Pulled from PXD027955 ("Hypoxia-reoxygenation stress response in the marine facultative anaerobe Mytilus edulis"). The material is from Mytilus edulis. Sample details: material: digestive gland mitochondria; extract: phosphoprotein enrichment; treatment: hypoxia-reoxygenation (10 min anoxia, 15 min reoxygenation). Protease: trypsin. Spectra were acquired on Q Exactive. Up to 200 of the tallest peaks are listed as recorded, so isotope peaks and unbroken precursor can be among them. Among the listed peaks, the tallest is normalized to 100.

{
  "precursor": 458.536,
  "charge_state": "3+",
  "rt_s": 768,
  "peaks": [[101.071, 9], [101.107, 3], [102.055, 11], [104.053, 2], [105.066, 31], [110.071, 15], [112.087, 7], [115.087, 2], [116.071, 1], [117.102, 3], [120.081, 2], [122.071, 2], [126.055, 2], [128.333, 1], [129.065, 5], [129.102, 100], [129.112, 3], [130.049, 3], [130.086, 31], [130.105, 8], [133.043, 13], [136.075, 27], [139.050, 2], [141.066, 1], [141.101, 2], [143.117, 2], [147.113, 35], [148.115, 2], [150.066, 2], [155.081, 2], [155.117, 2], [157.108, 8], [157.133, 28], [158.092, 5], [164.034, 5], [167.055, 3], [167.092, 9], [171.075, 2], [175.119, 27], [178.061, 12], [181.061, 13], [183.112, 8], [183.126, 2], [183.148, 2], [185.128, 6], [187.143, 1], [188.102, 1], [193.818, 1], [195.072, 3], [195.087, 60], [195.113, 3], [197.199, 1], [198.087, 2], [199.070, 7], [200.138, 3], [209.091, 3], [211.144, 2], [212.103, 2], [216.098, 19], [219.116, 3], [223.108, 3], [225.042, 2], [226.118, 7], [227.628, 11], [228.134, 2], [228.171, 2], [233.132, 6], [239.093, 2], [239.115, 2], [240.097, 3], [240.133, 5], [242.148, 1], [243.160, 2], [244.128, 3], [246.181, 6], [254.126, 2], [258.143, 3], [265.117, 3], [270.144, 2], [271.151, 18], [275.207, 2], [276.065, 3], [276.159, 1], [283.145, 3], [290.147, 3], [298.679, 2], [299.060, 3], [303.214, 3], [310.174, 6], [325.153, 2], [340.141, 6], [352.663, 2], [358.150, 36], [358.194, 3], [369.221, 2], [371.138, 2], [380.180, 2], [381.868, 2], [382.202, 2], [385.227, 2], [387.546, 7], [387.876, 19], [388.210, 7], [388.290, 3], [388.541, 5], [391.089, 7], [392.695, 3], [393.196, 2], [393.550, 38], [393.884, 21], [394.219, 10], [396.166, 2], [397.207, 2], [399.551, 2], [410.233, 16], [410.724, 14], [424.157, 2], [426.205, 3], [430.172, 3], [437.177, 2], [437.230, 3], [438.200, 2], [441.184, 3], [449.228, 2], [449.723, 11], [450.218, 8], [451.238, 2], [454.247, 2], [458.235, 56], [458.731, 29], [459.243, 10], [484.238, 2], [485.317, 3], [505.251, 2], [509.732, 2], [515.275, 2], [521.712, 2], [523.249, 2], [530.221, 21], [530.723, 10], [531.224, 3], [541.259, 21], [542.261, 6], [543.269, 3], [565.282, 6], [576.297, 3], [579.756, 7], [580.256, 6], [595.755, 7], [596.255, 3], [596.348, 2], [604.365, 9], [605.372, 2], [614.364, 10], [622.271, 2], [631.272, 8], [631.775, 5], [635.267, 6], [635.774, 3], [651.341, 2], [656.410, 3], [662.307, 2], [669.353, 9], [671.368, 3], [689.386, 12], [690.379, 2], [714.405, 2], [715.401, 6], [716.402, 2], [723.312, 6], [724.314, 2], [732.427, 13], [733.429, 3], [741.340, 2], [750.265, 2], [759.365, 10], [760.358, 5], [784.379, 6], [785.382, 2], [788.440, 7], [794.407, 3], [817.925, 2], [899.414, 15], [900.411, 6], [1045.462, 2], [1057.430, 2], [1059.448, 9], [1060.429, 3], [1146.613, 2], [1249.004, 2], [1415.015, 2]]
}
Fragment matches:
- 147.113: y1 +K
- 310.174: y2 +Y
- 397.207: y3 +S
- 484.238: y4 +S
- 541.259: y5 +G
- 669.353: y6 +K
- 784.379: y7 +D
- 392.695: y7++
- 899.414: y8 +D
- 1059.448: y9 +C[+57.0215]
- 530.221: y9++
- 579.756: y10++ +V
- 216.098: b2 +SQ
- 129.102: y1-H2O
- 130.086: y1-NH3
- 380.180: y3-NH3
- 523.249: y5-H2O
- 651.341: y6-H2O
- 521.712: y9-NH3++
- 635.267: y11-NH3++
- 198.087: b2-H2O
- 199.070: b2-NH3
- 437.177: b8-NH3++
- 188.102: a2
- 391.089: internal C[+57.0215]DD
- 101.071: imm. Q
- 101.107: imm. K
- 133.043: imm. C(cam)
- 136.075: imm. Y
- 148.115: y1 isotope
- 393.196: y7++ isotope
- 530.723: y9++ isotope
- 531.224: y9++ 2nd isotope
- 542.261: y5 isotope
- 543.269: y5 2nd isotope
- 580.256: y10++ isotope
- 635.774: y11-NH3++ isotope
- 785.382: y7 isotope
- 900.411: y8 isotope
Possible peptides:
1) SQVC[+57.0215]DDKGSSYK (90%)
Chemical formula: C55H88N16O23S
Calculated mass: 1372.5929 Da
Precursor neutral mass: 1372.586 Da